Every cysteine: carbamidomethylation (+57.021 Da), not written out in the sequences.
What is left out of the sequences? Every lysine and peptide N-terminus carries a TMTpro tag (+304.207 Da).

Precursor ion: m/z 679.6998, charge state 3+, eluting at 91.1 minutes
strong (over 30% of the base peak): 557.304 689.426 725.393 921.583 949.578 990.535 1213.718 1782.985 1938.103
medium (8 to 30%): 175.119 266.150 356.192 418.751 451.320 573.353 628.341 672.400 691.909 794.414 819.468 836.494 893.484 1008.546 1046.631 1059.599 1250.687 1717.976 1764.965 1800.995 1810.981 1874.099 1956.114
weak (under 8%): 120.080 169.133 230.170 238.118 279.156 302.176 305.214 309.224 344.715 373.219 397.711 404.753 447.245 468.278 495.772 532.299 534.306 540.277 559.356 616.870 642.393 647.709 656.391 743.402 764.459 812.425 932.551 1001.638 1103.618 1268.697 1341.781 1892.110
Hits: {"RIDFIPVS(ph)PAPSPTR": 0.99}
PTMs: phosphorylation on S8 | Theoretical neutral mass: 2036.0781 Da | Error: -0.2 ppm | Explained intensity: 56% | Backbone bonds with an ion: 10 of 14 | Observed mass: 2036.078 Da | Residues the ladder does not order: R1-D3, P11-S12, P13-T14
Assignments:
- 120.08: immonium F
- 175.12: y1
- 266.15: PAP internal
- 279.16: y5++
- 305.21: cleaved tag
- 356.19: y3-NH3
- 373.22: y3
- 397.71: y8-H3PO4++
- 418.75: b4++
- 447.25: y9-H3PO4++
- 495.77: y10-H3PO4++
- 540.28: y5-NH3
- 557.30: y5
- 573.35: b7++
- 628.34: y6
- 656.39: b9-H3PO4++
- 672.40: b3-NH3
- 689.43: b3
- 691.91: b10-H3PO4++
- 725.39: y7
- 794.41: y8-H3PO4
- 819.47: b4-NH3
- 836.49: b4
- 893.48: y9-H3PO4
- 921.58: a5
- 932.55: b5-NH3
- 949.58: b5
- 990.54: y10-H3PO4
- 1046.63: b6
- 1103.62: y11-H3PO4
- 1250.69: y12-H3PO4

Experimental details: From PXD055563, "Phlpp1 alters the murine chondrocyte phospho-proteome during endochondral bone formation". Sample origin: Mus musculus. Recorded for this sample: material: chondrocytes; extract: phosphopeptide enriched (Fe-NTA); fraction: 04. The protease here was trypsin. Analysis was carried out on Orbitrap Fusion Lumos.